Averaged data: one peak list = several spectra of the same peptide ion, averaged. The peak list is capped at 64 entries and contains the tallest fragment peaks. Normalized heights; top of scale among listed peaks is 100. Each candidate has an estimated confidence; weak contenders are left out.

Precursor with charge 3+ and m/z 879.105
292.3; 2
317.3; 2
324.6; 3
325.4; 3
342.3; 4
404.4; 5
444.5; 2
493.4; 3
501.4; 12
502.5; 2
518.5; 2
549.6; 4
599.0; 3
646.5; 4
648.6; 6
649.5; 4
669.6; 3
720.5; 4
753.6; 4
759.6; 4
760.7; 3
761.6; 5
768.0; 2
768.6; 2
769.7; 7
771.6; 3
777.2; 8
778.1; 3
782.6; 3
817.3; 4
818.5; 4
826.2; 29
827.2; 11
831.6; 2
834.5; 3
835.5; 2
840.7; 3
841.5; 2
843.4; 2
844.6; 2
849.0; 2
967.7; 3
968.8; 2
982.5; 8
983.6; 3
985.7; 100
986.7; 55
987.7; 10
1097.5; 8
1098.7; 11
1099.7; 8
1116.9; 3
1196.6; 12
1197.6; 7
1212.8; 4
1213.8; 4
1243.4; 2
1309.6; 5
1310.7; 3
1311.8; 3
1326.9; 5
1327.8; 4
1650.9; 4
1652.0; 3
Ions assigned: 317.3 (y3 +LGK), 404.4 (y4 +S), 759.6 (y7 +LEL), 985.7 (y9 +PE), 493.4 (y9++), 1098.7 (y10 +I), 1212.8 (y11 +N), 1326.9 (y12 +N), 720.5 (y13++ +I), 982.5 (b8), 1097.5 (b9 +D), 1196.6 (b10 +V), 1309.6 (b11 +I), 1650.9 (b14 +NNI), 826.2 (b14++), 1116.9 (b19++), 967.7 (y9-H2O), 968.8 (y9-H2O isotope), 983.6 (b8 isotope), 986.7 (y9 isotope), 1099.7 (y10 isotope), 1197.6 (b10 isotope), 1310.7 (b11 isotope), 1327.8 (y12 isotope), 1652.0 (b14 isotope)
Best hit: HSISNSY[+79.9663]IDVINNIPELELSLGK (toss-up, 55%); HSISNS[+79.9663]YIDVINNIPELELSLGK (long shot, 15%); HS[+79.9663]ISNSYIDVINNIPELELSLGK (long shot, 15%); HSIS[+79.9663]NSYIDVINNIPELELSLGK (long shot, 15%)
The doubt is over which residue is modified.

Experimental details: The sample was obtained from Plasmodium falciparum. Ions fragmented via CID. The fragment scans are low resolution (about ±0.5 m/z).